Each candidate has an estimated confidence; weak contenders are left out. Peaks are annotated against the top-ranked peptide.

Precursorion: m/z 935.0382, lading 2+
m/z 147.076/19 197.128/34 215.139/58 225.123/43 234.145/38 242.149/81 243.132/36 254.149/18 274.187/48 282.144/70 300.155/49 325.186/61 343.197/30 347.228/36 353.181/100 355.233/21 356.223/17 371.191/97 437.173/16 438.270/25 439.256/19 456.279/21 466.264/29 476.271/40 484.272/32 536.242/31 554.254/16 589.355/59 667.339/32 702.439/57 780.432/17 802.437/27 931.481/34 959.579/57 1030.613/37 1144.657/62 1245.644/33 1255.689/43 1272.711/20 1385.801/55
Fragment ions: 234.145 (y2), 347.228 (y3), 476.271 (y4), 589.355 (y5), 702.439 (y6), 959.579 (y9), 1030.613 (y10), 1144.657 (y11), 1272.711 (y12), 1385.801 (y13), 243.132 (b2), 300.155 (b3), 371.191 (b4), 484.272 (b5), 1255.689 (y12-NH3), 225.123 (b2-H2O), 282.144 (b3-H2O), 353.181 (b4-H2O), 466.264 (b5-H2O), 215.139 (a2), 343.197 (a4), 456.279 (a5), 242.149 (internal-LQ), 355.233 (internal-ILQ)
Putative IDs:
#1 EIGAILQNAGTVILELSK | very high, 99%
Molecular formula: C83H145N21O27 | Monoisotopic mass: 1868.0619 Da | Error: -0.0 ppm | Intensity explained: 72% | Cleavages seen: 13 of 17 | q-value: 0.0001 | Species: Homo sapiens | Measured neutral mass: 1868.062 Da | Stretches of unproven order: E1-I2, G10-V12, S17-K18

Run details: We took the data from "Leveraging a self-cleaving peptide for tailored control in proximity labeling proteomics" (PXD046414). Species sampled: Homo sapiens. Proteins were subjected to digestion with trypsin. Instrument for these spectra: Q Exactive HF. Note that fragments of known charge are reported as if singly charged.